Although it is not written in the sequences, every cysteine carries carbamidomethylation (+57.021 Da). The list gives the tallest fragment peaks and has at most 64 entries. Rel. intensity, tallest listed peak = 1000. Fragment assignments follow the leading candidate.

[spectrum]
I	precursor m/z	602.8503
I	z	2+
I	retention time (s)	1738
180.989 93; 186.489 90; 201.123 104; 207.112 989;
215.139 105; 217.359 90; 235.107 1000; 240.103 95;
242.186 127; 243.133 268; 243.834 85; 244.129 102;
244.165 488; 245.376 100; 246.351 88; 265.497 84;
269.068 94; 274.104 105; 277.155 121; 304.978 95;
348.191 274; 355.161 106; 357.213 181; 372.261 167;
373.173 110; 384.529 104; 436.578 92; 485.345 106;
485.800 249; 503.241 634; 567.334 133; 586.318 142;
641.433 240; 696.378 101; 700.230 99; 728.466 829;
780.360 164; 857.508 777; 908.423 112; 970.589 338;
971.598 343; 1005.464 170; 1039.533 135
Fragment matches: 244.165 [y2 +PK], 372.261 [y3 +K], 485.345 [y4 +I], 641.433 [y6 +GV], 728.466 [y7 +S], 857.508 [y8 +E], 970.589 [y9 +L], 485.800 [y9++], 567.334 [y10++ +Y], 235.107 [b2 +AY], 348.191 [b3 +L], 207.112 [a2], 215.139 [int LE-CO], 242.186 [int IK], 243.133 [int LE], 244.129 [int SGV], 274.104 [int ESG], 277.155 [int YL], 357.213 [int SGVI], 373.173 [int ESGV], 971.598 [y9 isotope]
Interpretation: AYLESGVIKPK
Match probability: 99%
Other contenders: n/a
Mods: none
Formula: C56H93N13O16
Calculated mass: 1203.6863 Da
Cleavages seen: 8 of 10
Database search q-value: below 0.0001
Source protein: Carbamoyl phosphate synthase arginine-specific large chain, mitochondrial (CTHT_0009410, G0S0B3)
Residues: 76-86
Taxon: Chaetomium thermophilum
Precursor neutral mass: 1203.686 Da
Order not shown by the fragments: G6-V7, P10-K11

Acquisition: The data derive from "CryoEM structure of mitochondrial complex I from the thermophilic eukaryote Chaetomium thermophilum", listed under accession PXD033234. The sample was taken from Thermochaetoides thermophila. The sample: material: purified mitochondrial complex I. Digestion was done with trypsin. Mass spectrometer Orbitrap Fusion Lumos, fragmentation HCD.